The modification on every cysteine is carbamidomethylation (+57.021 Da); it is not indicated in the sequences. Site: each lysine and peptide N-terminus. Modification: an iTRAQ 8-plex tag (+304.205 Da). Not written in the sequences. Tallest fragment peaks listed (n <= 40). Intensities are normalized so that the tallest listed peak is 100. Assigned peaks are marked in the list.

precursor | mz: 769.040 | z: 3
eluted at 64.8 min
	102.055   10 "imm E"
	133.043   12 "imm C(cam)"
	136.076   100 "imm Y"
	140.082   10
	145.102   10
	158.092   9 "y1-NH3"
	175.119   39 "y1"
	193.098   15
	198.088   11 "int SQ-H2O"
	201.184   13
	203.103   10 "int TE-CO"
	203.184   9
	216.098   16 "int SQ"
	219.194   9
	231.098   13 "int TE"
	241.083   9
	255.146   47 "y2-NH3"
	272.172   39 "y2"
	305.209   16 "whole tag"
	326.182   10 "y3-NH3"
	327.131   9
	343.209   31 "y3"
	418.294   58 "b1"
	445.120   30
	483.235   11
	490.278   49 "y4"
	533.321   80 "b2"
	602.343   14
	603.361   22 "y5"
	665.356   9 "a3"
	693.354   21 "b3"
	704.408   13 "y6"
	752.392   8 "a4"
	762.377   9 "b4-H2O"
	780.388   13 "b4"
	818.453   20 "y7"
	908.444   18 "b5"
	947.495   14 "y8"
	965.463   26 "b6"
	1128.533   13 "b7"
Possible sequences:
  LDCSQGYTEENTIFAPR [very strong, 99%]
Theoretical neutral mass: 2304.0999 Da
Explained intensity: 84%
Bond coverage: 15 of 16
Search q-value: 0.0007
Precursor neutral mass: 2304.098 Da
Residues whose order the peaks leave open: T8-E9

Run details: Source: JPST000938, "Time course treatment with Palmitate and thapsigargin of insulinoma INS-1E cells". The biological material was derived from Rattus rattus. Experimental condition: material: INS-1E insulinoma cells; strain: INS-1E. Enzyme used for proteolysis: trypsin. For these measurements the instrument was LTQ Orbitrap Velos and fragmentation was done by HCD.